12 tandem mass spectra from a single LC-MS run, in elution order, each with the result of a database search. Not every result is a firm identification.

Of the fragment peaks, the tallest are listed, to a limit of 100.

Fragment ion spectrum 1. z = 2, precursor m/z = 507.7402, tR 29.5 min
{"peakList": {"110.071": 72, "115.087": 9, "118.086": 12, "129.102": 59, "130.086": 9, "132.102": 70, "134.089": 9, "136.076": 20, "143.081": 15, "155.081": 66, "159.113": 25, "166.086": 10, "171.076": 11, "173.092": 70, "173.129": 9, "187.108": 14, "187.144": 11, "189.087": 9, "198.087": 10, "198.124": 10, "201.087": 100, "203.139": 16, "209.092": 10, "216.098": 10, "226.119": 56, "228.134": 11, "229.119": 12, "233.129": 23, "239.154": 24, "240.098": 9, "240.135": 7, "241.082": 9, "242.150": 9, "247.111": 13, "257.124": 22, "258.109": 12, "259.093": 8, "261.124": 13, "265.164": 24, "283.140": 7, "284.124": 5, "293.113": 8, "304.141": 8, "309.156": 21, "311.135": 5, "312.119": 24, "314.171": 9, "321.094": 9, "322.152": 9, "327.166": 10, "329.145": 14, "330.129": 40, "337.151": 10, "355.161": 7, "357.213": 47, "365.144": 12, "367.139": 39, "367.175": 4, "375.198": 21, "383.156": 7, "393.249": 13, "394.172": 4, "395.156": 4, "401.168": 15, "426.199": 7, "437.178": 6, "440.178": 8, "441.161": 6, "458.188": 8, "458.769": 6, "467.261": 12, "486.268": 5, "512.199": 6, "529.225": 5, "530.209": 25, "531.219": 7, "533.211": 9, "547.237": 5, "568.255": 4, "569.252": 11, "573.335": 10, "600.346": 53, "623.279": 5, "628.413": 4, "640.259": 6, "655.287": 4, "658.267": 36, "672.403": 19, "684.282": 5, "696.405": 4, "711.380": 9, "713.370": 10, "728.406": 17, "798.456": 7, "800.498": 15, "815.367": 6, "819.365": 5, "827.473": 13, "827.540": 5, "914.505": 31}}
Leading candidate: AEEAEQPGAL
Conf.: confident
Competing matches: none
Bonds covered: 7 of 9
Taxon: Homo sapiens
Measured neutral mass: 1013.466 Da
Ions assigned:
201.087	b2
132.102	y1
173.092	a2
226.119	int(PGA)
357.213	y4
330.129	b3
658.267	b6
530.209	b5
312.119	b3-H2O
203.139	y2
401.168	b4
329.145	int(AEQ)
337.151	int(EQP-H2O)
242.150	y3-H2O
458.188	int(EAEQ)
355.161	int(EQP)
283.140	int(QPG)
426.199	int(AEQP)
383.156	b4-H2O
512.199	b5-H2O
640.259	b6-H2O
311.135	int(AEQ-H2O)

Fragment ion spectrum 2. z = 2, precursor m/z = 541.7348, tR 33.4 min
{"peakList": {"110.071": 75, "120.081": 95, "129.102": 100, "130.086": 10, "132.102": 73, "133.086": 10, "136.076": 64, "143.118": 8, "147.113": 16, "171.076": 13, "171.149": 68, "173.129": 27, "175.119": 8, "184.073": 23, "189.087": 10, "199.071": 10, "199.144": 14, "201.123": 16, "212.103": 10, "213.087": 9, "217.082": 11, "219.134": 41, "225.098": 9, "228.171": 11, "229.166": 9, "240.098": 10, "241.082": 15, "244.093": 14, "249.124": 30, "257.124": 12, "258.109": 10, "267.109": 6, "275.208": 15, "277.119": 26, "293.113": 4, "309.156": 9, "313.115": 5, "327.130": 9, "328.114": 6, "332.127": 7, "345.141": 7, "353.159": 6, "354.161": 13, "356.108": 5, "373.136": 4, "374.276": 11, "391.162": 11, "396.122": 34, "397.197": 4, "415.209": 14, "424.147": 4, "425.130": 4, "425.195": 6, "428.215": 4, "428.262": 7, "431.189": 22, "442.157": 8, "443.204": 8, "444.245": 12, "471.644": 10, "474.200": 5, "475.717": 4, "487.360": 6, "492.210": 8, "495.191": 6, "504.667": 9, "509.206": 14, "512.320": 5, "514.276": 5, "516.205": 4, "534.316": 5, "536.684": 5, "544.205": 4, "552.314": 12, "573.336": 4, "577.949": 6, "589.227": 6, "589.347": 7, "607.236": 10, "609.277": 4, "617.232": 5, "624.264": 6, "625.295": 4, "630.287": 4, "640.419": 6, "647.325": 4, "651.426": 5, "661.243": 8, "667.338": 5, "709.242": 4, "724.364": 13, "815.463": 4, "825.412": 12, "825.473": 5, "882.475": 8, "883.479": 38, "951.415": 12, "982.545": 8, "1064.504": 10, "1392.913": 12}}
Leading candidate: FENTDQESL
Conf.: fairly confident
Competing matches: none
Bonds covered: 6 of 8
Taxon: Homo sapiens
Measured neutral mass: 1081.455 Da
Ions assigned:
120.081	imm. F
132.102	y1
219.134	y2
249.124	a2
277.119	b2
201.123	y2-H2O
391.162	b3
607.236	b5
327.130	int(ENT-H2O)
492.210	b4
345.141	int(ENT)
589.227	b5-H2O
474.200	b4-H2O
373.136	int(DQE)

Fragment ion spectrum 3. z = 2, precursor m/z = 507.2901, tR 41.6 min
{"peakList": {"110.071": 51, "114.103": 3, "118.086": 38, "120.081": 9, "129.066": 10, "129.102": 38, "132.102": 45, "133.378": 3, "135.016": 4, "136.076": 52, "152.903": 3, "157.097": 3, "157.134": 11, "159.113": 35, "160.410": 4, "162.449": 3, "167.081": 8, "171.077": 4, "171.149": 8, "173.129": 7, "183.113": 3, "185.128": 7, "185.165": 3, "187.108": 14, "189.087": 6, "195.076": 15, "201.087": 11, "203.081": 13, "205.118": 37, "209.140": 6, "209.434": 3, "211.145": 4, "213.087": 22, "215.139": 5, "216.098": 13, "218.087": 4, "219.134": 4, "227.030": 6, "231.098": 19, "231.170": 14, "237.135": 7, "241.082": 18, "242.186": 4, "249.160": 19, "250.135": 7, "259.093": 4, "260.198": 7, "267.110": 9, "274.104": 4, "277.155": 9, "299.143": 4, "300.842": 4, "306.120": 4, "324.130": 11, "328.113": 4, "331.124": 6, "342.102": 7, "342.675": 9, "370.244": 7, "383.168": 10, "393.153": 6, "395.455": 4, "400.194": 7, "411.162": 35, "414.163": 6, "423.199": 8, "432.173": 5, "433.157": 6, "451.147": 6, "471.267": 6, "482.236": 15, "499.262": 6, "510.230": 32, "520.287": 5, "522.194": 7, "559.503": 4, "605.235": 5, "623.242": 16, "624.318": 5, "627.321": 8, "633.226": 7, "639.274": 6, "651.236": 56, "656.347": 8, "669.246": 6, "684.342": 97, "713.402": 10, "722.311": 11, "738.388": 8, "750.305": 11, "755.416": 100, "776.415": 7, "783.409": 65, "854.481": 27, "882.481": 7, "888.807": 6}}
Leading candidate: RENVQGVVI
Conf.: fairly confident
Competing matches: none
Bonds covered: 6 of 8
Taxon: Homo sapiens
Measured neutral mass: 1012.566 Da
Ions assigned:
755.416	a7
684.342	b6
783.409	b7
132.102	y1
854.481	a8
482.236	b4-NH3
231.170	y2
383.168	b3-NH3
342.675	b6^2+
656.347	a6
627.321	b5
882.481	b8
250.135	b4^2+
400.194	b3
499.262	b4
471.267	a4

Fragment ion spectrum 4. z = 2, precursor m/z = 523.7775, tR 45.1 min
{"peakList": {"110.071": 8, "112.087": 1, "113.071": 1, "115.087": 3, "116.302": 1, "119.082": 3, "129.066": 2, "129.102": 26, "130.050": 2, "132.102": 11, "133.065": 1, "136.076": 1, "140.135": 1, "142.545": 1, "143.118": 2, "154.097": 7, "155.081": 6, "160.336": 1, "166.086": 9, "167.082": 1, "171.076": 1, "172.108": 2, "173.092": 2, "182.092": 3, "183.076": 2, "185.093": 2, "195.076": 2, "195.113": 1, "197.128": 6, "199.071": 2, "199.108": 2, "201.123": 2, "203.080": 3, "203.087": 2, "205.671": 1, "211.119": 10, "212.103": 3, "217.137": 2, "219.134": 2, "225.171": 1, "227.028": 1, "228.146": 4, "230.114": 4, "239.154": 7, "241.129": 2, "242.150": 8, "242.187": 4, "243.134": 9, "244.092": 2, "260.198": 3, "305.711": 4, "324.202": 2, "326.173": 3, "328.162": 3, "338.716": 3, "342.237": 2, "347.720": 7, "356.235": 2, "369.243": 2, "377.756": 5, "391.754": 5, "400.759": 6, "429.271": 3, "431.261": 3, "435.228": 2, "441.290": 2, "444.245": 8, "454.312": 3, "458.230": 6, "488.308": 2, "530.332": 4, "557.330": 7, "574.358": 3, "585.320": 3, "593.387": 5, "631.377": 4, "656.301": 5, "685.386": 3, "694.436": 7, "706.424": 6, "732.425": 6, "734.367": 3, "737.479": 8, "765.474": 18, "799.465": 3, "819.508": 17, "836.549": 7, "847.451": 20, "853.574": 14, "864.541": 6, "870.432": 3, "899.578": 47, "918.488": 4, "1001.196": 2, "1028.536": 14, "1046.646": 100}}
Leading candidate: QADTTRLEL
Conf.: fairly confident
Competing matches: none
Bonds covered: 6 of 8
Taxon: Homo sapiens
Measured neutral mass: 1045.540 Da
Ions assigned:
847.451	y7
132.102	y1
243.134	y2-H2O
732.425	y6
458.230	b8^2+
656.301	b6-NH3
530.332	y4
631.377	y5
918.488	y8
328.162	b6-H2O^2+
182.092	b2-H2O
172.108	a2
183.076	b2-NH3
112.087	imm. R-NH3

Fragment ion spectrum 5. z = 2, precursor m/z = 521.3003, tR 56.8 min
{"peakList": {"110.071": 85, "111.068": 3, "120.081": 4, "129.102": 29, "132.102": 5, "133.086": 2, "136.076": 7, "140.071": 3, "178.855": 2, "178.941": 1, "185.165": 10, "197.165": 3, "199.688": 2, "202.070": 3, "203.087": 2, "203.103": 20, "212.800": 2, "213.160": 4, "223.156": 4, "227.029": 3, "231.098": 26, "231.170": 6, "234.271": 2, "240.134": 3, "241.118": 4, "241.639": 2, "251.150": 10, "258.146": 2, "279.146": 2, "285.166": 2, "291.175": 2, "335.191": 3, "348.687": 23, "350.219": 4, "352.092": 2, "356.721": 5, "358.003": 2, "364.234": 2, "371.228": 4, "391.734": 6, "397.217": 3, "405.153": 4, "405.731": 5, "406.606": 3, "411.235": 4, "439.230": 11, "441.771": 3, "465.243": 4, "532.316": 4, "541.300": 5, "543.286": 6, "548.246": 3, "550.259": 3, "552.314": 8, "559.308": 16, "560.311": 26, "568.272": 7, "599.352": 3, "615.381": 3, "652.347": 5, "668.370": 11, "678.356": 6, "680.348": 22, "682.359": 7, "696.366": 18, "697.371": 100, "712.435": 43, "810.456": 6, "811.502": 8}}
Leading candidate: TEVPLRDVL
Conf.: leaning
Competing matches: none
Measured neutral mass: 1040.586 Da
Ions assigned:
712.435	y6
231.098	b2
203.103	a2
811.502	y7
231.170	y2
132.102	y1
356.721	y6^2+
213.160	y2-H2O
615.381	y5
397.217	b7-H2O^2+

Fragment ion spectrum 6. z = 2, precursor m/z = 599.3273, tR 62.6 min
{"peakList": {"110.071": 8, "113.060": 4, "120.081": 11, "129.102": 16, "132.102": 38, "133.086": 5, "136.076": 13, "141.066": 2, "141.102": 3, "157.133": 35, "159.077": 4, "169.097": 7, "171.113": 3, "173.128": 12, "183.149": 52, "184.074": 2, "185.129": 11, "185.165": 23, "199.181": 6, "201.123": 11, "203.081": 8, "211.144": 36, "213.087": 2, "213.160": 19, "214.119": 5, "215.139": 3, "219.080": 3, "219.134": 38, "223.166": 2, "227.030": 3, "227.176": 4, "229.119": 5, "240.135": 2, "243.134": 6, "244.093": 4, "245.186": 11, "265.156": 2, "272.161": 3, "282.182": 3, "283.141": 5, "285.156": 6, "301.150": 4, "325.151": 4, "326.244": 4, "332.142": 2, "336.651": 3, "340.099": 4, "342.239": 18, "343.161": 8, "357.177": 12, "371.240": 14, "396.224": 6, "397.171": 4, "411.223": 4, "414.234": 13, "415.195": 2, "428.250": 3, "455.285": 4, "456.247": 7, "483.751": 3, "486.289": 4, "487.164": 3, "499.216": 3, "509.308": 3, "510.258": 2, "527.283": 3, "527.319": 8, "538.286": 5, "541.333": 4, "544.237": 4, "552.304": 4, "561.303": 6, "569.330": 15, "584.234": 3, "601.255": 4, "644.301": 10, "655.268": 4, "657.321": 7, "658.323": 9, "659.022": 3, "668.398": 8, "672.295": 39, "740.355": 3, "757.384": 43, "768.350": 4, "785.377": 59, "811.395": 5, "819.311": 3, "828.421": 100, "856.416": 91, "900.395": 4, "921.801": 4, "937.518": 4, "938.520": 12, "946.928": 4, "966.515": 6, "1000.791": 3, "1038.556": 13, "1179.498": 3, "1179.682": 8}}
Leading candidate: REEEGALAPLL
Conf.: confident
Competing matches: none
Bonds covered: 8 of 10
Taxon: Homo sapiens
Measured neutral mass: 1196.640 Da
Ions assigned:
828.421	a8
856.416	b8
785.377	b7
757.384	a7
672.295	b6
132.102	y1
342.239	y3
245.186	y2
644.301	a6
768.350	b7-NH3
601.255	b5
544.237	b4
655.268	b6-NH3
227.176	y2-H2O
282.182	int(LAP)
584.234	b5-NH3
336.651	b6^2+
415.195	b3

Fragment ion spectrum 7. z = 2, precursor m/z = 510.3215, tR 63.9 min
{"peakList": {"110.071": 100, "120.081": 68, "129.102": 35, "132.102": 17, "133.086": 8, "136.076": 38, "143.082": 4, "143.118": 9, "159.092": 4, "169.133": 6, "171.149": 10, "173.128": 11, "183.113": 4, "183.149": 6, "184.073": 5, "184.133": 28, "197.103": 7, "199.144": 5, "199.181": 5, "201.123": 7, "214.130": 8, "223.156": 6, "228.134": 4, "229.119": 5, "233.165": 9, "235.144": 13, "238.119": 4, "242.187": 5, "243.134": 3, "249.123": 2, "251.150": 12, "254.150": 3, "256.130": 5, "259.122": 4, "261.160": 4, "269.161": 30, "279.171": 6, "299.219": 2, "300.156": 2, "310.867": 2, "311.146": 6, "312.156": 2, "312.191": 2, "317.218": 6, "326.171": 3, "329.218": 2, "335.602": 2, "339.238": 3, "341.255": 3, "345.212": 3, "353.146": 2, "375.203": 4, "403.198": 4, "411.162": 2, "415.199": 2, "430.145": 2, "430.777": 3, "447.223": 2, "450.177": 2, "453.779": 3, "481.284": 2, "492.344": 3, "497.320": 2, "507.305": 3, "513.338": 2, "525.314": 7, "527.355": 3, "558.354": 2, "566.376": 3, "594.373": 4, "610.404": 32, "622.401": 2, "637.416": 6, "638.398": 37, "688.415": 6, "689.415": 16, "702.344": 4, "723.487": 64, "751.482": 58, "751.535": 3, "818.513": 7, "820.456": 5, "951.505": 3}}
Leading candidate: GRLPTLLHL
Conf.: leaning
Competing matches: none
Measured neutral mass: 1018.628 Da
Ions assigned:
110.071	imm. H
723.487	a7
751.482	b7
638.398	b6
610.404	a6
269.161	y2
132.102	y1
251.150	y2-H2O
214.130	b2
197.103	b2-NH3
525.314	b5
507.305	b5-H2O
497.320	a5
299.219	a3
312.191	int(LPT)

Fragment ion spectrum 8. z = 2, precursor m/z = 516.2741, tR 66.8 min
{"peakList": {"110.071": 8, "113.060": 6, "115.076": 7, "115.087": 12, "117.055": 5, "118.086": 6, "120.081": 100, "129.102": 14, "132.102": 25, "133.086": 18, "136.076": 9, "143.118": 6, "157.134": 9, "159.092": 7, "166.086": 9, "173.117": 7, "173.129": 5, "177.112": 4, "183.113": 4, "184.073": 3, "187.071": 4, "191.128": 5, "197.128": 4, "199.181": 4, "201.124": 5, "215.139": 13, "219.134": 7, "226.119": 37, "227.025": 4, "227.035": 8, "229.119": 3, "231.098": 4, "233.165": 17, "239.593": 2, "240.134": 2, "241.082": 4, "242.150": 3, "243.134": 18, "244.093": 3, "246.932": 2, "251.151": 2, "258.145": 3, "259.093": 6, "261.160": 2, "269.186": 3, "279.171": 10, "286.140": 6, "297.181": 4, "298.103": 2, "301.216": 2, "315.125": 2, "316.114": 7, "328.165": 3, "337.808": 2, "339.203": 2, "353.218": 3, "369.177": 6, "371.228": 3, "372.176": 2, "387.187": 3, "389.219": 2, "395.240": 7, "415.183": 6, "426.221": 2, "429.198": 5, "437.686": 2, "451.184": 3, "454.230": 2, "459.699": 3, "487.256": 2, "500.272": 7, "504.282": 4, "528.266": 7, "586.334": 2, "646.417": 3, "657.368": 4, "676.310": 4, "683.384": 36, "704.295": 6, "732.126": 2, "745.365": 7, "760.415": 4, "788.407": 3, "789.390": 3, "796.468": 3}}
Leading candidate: IEEGVPQFL
Conf.: fairly confident
Competing matches: none
Bonds covered: 6 of 8
Taxon: Homo sapiens
Measured neutral mass: 1030.534 Da
Ions assigned:
120.081	imm. F
132.102	y1
243.134	b2
215.139	a2
279.171	y2
316.114	int(EEG)
500.272	a5
528.266	b5
415.183	int(EEGV)
286.140	int(EGV)
429.198	b4
504.282	y4
298.103	int(EEG-H2O)
372.176	b3
487.256	y4-NH3
261.160	y2-H2O
389.219	y3-H2O

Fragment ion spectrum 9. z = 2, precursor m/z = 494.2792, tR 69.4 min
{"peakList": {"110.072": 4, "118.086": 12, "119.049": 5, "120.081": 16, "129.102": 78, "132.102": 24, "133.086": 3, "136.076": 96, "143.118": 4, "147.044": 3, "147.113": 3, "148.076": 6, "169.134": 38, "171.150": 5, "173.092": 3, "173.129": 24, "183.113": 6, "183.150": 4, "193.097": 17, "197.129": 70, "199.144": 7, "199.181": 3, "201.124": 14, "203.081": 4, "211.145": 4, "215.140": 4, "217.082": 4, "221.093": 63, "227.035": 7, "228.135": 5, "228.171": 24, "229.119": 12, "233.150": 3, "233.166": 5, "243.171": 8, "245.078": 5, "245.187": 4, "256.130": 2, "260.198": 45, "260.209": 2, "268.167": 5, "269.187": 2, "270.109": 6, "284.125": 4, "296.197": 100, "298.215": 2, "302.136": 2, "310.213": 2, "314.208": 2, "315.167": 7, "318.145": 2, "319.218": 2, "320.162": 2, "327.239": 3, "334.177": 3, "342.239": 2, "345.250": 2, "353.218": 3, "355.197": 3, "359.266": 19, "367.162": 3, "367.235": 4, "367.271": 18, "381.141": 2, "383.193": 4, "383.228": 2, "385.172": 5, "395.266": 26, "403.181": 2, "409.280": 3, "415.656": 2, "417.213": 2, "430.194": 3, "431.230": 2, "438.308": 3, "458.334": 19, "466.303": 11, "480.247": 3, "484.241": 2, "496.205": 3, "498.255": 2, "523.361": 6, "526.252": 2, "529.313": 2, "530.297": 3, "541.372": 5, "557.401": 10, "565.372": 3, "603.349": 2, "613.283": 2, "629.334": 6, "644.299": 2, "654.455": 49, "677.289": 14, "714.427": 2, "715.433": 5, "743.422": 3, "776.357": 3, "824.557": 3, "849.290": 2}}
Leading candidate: unknown
Measured neutral mass: 986.544 Da

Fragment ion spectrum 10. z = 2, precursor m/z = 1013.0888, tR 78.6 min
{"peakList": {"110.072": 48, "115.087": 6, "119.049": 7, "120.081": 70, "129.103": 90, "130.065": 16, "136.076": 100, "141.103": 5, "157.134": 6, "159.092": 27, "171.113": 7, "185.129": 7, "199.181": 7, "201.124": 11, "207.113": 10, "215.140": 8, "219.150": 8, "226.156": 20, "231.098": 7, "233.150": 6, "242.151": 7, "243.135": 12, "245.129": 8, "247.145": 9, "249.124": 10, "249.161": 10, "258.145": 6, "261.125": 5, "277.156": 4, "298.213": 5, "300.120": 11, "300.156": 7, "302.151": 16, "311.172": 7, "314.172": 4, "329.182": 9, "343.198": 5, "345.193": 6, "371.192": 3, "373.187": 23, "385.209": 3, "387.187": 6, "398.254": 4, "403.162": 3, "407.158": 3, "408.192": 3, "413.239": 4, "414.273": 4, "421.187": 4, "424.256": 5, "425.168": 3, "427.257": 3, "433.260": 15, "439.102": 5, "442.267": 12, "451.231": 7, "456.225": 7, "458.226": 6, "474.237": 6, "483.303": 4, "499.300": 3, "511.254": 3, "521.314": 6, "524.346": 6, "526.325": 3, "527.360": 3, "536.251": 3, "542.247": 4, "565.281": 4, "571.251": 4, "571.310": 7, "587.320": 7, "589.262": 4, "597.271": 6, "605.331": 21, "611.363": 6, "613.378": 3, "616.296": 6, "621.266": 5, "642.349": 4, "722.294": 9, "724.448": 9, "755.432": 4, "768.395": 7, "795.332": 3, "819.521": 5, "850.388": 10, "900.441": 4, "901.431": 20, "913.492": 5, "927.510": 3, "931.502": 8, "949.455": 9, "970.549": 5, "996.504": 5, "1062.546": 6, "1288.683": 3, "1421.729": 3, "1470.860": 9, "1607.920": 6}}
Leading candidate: unassigned
Measured neutral mass: 2024.163 Da

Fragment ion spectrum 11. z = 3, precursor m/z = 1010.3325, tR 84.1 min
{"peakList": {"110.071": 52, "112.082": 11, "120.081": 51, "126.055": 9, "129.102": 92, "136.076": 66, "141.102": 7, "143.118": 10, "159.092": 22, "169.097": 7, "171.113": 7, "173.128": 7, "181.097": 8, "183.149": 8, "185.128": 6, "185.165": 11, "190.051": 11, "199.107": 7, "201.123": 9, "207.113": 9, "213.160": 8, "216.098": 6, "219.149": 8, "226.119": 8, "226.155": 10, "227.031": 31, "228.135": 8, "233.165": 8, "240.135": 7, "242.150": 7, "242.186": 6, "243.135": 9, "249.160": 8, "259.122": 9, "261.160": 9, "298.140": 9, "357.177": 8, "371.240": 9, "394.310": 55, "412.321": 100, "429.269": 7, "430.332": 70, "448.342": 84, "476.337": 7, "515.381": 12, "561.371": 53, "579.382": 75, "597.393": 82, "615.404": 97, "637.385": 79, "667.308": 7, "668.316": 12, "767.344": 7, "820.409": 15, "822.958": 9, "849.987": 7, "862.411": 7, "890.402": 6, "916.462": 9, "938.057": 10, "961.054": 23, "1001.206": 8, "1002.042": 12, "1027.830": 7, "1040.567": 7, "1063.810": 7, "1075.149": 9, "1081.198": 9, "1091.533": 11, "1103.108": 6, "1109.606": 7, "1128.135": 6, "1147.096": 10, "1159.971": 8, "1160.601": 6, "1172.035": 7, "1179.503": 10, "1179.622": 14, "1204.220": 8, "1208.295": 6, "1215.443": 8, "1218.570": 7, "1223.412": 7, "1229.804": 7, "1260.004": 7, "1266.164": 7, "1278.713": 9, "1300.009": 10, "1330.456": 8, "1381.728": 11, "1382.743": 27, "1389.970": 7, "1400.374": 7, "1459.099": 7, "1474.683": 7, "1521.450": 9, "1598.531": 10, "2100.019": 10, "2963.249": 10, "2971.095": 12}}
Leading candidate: not identified
Measured neutral mass: 3027.976 Da

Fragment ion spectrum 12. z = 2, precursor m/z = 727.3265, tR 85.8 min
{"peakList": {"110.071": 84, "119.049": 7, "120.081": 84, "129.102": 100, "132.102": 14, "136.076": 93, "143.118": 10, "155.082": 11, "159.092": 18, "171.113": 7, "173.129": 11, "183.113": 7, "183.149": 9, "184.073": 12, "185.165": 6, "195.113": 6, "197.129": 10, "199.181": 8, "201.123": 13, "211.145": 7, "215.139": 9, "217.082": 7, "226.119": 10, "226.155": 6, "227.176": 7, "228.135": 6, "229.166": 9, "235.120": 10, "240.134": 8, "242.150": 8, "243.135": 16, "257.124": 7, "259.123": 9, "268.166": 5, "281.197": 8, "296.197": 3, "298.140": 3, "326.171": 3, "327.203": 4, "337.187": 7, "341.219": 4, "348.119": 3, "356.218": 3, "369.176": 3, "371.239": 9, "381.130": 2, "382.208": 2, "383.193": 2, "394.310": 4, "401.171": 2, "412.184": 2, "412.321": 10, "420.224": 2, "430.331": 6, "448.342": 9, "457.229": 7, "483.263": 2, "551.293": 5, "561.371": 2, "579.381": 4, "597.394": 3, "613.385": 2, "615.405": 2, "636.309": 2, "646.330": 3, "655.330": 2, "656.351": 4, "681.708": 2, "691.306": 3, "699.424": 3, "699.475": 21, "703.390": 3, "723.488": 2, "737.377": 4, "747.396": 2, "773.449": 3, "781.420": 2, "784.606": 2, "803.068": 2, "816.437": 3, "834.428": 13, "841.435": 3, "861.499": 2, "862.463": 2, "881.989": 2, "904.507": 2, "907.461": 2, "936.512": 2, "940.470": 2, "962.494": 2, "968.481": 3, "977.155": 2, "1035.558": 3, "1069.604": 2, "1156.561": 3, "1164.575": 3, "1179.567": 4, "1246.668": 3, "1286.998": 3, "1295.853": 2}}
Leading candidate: unknown
Measured neutral mass: 1452.638 Da

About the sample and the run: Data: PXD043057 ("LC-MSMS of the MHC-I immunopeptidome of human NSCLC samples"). The biological material was derived from Homo sapiens. Conditions of this sample: material: lung tumor tissue; clinical group: non-small cell lung carcinoma; extract: MHC class I immunoprecipitation (W6/32), eluted peptides. Measurement was carried out with no protease digestion. The peptides were measured on orbitrap.